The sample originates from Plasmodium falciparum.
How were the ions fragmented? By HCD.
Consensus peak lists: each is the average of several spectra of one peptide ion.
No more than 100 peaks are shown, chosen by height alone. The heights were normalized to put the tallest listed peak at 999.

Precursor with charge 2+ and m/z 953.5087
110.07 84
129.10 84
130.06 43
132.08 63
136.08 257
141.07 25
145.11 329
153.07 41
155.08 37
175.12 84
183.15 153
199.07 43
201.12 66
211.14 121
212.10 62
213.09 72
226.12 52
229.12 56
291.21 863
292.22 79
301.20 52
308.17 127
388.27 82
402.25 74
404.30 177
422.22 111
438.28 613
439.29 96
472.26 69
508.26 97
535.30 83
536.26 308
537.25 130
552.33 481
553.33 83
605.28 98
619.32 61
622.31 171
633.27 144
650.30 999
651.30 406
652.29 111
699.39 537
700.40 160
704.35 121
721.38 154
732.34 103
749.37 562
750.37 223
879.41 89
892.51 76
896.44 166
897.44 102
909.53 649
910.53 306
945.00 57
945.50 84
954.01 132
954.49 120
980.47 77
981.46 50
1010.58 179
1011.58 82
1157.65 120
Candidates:
#1 (+144.10)-YNNNVFTPIFNFK(+144.10) (confidence 99%)
PTMs: an iTRAQ 4-plex tag on the N-terminus and an iTRAQ 4-plex tag on K13 | Chemical formula: C86[13C]6H132N20[15N]2O22 | Explained intensity: 85% | Backbone bonds with an ion: 11 of 12
Matched peaks: immonium Y at 136.08, cleaved tag at 145.11, internal PI-CO at 183.15, internal PI at 211.14, y1 at 291.21, y1 13C at 292.22, b1 at 308.17, b2 at 422.22, y2 at 438.28, y2 13C at 439.29, internal PIFN at 472.26, a3 at 508.26, y3-NH3 at 535.30, b3 at 536.26, b3 13C at 537.25, y3 at 552.33, y3 13C at 553.33, internal PIFNF at 619.32, a4 at 622.31, b4-NH3 at 633.27, b4 at 650.30, b4 13C at 651.30, b4 13C2 at 652.29, y4 at 699.39, y4 13C at 700.40, a5 at 721.38, b5-NH3 at 732.34, b5 at 749.37, b5 13C at 750.37, b6-NH3 at 879.41, y6-NH3 at 892.51, b6 at 896.44, b6 13C at 897.44, y6 at 909.53, y6 13C at 910.53, precursor-NH3^2 at 945.00, precursor-NH3^2 13C at 945.50, b7-NH3 at 980.47, b7-NH3 13C at 981.46, y7 at 1010.58, y7 13C at 1011.58, y8 at 1157.65